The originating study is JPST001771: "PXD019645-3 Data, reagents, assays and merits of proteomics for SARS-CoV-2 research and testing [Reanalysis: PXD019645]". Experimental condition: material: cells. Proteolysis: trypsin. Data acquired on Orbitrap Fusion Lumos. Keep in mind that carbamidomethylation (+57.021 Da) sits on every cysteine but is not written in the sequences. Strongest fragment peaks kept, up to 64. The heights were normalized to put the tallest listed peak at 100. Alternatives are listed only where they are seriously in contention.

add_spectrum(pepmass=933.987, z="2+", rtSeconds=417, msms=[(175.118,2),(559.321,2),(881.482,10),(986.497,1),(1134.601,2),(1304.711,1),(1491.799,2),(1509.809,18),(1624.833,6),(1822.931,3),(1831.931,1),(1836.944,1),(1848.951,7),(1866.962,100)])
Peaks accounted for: 175.12 is y1, 559.32 is y5, 881.48 is y9, 1509.81 is y15, 1624.83 is y16, 986.50 is b9, 1134.60 is y11-NH3, 1304.71 is y13-NH3, 1491.80 is y15-H2O, 1866.96 is prec
Peptide: IEDSTGLNRPGPAPLSSR
Estimated confidence: 0.90
Close rivals: nothing close
PTMs: none
Calculated mass: 1865.9595 Da
Matched intensity: 92%
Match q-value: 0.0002
Measured neutral mass: 1865.959 Da